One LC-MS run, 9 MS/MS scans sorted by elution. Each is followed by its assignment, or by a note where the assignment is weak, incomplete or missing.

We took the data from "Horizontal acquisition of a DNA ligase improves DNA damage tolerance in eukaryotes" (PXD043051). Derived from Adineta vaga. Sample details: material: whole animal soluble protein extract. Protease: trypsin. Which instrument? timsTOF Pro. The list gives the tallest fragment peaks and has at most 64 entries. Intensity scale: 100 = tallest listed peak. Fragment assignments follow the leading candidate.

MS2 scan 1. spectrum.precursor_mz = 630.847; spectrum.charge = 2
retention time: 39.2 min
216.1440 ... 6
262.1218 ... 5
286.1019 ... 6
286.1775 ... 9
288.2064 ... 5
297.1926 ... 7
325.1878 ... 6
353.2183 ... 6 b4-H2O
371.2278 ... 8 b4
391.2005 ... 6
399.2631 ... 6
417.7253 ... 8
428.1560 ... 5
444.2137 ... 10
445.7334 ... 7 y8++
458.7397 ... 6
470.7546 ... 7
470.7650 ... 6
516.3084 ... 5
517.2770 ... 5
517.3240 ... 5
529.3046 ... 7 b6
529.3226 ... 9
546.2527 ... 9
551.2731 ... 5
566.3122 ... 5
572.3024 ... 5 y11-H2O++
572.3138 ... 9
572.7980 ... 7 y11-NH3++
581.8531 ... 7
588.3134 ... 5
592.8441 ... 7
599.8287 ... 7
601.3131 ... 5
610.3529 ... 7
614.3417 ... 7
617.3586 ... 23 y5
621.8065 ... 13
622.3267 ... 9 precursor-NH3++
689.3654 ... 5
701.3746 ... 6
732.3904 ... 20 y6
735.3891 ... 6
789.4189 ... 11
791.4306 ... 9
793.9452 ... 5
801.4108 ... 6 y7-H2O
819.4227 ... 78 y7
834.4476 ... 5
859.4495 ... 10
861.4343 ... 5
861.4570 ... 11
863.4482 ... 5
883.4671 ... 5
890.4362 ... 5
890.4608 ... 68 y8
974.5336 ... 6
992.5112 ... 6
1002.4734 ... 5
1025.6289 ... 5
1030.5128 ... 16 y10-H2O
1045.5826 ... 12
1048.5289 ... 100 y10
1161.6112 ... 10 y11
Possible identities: {"VLGTASDTVE[+14.0157]VR": "70%", "VLGTASDTVEVR[+14.0157]": "20%"}
The fragments leave the site open.

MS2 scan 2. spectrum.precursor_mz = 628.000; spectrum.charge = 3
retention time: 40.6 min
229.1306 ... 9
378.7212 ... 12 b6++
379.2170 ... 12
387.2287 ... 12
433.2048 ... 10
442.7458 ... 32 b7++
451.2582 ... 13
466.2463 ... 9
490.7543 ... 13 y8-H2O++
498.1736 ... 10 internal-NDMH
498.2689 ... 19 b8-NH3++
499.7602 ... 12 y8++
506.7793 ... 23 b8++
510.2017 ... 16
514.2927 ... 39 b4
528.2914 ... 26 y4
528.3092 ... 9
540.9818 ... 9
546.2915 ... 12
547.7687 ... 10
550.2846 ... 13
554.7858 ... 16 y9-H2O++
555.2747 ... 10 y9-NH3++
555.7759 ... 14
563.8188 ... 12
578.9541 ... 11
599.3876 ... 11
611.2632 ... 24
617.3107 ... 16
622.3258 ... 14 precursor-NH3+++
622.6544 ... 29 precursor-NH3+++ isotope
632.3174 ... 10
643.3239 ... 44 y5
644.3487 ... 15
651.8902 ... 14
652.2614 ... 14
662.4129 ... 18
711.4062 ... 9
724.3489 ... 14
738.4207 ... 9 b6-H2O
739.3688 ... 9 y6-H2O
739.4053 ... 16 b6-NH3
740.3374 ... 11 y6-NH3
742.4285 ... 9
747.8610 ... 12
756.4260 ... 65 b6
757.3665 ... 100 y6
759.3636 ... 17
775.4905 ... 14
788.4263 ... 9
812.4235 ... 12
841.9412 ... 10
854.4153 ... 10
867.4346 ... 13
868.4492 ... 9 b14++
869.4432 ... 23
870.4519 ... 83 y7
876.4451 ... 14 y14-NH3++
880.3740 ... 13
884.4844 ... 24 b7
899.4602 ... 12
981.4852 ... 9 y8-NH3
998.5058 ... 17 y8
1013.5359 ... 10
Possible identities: {"LSK[+57.0215]QLEQQLNDMHIK": "45%", "[+57.0215]-LSKQLEQQLNDMHIK": "25%"}
The fragments leave the site open.

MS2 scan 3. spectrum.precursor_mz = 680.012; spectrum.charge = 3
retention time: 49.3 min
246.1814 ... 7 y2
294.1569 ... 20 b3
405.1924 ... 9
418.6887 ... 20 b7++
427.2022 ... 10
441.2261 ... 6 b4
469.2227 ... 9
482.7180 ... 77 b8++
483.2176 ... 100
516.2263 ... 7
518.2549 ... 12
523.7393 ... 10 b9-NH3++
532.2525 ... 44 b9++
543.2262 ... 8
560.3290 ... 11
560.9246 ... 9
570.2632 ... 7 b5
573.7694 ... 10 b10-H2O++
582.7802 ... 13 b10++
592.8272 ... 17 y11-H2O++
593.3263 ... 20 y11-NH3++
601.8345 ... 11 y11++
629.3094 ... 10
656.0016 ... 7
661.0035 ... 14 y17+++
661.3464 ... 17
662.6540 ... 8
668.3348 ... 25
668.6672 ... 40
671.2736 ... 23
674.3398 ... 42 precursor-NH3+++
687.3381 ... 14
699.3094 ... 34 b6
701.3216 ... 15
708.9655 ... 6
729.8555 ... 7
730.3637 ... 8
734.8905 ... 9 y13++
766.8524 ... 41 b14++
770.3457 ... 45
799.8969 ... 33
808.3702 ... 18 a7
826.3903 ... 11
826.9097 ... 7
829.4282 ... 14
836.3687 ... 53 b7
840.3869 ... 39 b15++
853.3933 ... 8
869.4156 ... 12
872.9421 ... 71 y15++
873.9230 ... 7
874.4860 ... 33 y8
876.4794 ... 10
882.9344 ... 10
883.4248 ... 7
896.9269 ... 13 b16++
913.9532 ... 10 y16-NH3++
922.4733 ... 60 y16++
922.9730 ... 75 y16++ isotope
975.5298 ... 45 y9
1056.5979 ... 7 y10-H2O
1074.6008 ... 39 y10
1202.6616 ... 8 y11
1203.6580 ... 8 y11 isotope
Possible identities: {"GHVFEEHQVTGT[-18.0106]PMFIVK": "75%", "GHVFEEHQVT[-18.0106]GTPMFIVK": "10%"}
The fragments leave the site open.

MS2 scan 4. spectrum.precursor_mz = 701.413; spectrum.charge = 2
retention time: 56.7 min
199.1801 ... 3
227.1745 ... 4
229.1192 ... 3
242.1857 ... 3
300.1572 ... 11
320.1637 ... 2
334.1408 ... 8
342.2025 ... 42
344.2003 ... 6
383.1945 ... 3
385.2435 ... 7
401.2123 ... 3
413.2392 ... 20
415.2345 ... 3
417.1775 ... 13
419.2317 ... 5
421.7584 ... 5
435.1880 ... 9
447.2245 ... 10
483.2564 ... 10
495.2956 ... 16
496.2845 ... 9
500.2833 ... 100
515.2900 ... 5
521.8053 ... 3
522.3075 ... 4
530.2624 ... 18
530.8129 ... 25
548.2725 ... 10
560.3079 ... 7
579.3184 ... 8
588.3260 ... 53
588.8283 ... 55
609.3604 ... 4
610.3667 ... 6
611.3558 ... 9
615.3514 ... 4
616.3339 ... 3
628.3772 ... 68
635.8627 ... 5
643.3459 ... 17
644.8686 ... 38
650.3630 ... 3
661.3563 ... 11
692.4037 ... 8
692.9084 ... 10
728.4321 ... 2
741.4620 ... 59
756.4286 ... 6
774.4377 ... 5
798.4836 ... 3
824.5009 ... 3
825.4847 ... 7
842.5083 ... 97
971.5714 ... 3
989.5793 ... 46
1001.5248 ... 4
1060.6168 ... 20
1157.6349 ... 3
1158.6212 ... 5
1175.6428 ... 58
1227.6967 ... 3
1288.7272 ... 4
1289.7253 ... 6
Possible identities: unknown

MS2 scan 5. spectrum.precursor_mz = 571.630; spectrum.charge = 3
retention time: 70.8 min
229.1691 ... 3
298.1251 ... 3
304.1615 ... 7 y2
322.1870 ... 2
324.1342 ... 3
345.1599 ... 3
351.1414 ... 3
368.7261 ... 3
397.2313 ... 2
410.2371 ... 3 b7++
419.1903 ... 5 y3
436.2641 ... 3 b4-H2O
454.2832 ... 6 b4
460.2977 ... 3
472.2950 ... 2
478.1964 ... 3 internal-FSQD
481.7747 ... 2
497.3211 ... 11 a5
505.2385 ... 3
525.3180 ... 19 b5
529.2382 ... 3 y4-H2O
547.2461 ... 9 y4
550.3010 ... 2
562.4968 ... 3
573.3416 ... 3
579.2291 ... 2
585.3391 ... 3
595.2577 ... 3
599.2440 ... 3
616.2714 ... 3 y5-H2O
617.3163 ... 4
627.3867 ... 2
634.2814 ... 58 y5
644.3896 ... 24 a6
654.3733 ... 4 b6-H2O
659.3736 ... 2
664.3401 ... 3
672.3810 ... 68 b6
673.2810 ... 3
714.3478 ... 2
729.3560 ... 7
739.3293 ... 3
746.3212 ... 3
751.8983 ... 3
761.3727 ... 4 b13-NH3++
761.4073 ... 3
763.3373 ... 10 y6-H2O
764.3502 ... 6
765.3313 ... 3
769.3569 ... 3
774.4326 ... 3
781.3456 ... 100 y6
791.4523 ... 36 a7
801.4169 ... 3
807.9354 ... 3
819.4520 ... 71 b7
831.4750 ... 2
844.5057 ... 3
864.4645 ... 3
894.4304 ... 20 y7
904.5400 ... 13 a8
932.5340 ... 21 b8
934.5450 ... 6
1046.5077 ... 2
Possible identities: {"RPLSAFFLFSQDER": "70%", "RPLSAFFIFSQDER": "30%"}
I/L variants: identical fragment masses.

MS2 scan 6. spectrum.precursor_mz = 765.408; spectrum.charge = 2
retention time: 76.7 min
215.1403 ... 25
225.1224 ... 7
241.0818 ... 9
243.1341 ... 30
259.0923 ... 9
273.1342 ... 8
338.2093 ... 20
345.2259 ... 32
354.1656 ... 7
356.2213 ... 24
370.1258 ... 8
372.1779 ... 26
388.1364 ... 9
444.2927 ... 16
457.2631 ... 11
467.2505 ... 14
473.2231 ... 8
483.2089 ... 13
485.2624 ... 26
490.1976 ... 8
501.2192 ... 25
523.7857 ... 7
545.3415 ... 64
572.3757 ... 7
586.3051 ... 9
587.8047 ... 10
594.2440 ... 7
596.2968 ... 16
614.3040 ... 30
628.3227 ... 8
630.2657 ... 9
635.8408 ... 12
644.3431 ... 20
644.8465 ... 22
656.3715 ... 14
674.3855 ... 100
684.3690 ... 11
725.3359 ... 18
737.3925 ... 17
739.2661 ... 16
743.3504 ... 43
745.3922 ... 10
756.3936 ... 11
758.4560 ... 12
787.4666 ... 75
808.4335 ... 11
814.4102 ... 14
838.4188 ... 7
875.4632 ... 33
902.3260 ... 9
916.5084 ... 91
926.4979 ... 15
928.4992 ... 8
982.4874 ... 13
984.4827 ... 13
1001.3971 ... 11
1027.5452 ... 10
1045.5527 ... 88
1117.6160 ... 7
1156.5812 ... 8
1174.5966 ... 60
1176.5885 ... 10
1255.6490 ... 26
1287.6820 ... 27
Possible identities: no peptide assigned

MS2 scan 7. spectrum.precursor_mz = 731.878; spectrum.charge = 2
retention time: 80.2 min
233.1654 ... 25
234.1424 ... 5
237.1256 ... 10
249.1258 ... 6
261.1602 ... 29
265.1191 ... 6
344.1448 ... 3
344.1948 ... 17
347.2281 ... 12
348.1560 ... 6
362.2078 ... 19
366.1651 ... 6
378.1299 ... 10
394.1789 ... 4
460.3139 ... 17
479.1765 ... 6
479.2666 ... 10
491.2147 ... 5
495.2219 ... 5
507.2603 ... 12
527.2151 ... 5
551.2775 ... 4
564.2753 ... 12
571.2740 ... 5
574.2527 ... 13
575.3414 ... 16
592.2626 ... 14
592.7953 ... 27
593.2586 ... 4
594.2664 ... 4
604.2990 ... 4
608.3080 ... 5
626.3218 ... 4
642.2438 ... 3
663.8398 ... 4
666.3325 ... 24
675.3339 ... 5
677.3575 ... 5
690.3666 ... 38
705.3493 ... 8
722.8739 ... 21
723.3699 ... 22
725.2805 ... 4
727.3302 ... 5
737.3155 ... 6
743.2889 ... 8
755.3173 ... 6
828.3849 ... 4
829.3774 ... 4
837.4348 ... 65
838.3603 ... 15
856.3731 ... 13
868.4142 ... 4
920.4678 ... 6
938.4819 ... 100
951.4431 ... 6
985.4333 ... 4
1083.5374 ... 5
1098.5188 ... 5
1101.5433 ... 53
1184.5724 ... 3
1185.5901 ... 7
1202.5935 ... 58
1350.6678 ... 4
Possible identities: unknown

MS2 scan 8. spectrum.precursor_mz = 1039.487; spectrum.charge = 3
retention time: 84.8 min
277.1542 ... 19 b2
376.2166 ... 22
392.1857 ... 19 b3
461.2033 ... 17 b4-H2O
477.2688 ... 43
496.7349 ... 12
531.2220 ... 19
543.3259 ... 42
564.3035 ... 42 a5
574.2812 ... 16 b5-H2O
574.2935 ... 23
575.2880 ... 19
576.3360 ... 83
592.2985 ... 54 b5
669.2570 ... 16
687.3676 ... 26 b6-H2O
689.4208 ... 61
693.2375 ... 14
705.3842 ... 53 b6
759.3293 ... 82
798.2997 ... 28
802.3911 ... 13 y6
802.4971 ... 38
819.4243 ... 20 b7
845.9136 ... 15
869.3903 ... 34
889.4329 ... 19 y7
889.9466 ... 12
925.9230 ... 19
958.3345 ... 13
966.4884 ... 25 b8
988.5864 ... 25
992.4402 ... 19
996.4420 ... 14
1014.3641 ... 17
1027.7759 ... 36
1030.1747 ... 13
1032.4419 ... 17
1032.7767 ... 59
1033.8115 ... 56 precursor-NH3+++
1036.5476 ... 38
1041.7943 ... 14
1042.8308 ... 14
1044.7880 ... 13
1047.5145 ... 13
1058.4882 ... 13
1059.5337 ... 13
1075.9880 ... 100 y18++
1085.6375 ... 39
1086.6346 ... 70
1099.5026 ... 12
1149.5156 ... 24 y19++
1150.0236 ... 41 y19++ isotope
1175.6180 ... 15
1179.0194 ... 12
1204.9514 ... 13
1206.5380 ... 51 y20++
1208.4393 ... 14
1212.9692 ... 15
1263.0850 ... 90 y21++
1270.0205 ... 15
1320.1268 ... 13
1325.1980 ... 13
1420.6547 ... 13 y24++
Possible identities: {"LYDSIINFGEDLPEYDLETSFE[+14.0157]HAER": "15%", "LYDSIINFGEDLPEYDLETSFEHAE[+14.0157]R": "15%"}
The fragments leave the site open.

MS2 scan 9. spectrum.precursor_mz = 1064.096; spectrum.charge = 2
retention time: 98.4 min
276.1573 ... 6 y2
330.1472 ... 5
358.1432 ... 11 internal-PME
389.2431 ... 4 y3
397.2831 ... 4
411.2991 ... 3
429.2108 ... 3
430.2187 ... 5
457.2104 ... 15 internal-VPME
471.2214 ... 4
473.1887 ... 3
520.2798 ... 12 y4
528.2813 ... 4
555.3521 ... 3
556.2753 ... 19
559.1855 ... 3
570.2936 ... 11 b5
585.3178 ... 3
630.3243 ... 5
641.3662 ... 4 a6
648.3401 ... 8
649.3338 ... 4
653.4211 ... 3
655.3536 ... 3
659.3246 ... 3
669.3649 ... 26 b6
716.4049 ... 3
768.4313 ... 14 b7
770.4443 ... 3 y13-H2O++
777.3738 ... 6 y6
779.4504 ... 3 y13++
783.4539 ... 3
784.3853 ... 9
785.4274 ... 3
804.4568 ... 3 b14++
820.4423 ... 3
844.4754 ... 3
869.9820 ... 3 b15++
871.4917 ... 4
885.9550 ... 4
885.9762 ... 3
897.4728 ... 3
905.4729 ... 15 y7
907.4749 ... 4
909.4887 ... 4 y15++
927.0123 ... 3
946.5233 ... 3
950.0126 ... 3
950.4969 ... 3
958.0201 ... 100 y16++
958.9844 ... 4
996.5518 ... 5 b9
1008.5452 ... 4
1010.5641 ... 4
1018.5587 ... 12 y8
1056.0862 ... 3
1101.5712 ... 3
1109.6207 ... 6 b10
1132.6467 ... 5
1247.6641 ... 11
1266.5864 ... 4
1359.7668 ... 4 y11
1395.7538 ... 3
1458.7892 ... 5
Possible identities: {"LVPMEVVLDLLKE[+14.0157]NMLEK": "55%"}